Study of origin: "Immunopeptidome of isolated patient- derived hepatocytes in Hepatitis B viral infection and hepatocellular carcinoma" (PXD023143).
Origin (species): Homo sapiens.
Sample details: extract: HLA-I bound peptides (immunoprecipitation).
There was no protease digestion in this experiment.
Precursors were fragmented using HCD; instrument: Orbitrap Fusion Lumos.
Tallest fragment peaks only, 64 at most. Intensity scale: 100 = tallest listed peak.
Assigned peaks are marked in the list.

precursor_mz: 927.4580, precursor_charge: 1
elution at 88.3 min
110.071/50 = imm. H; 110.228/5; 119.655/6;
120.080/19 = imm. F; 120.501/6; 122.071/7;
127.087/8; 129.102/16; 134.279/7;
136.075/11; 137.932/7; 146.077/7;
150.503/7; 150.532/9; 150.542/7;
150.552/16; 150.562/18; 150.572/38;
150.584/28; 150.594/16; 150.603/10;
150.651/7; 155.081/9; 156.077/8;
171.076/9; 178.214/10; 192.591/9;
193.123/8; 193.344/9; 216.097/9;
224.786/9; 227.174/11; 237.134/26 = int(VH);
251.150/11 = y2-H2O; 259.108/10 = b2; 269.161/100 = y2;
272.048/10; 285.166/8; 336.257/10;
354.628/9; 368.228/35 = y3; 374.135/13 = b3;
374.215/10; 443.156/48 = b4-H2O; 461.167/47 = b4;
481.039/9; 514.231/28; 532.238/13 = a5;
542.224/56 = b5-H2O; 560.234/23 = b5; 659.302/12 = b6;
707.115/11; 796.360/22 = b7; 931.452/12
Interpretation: (-17.03)-QFDSVVHL
Certainty: 0.99
Other candidates: n/a
PTMs: cyclisation to pyroglutamate on the N-terminus; Chemical formula: C43H62N10O13; Mass error: +1.0 ppm; Share of listed intensity explained: 53%; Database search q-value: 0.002; From protein: Suppressor of cytokine signaling 2 (SOCS2, O14508); Species: Homo sapiens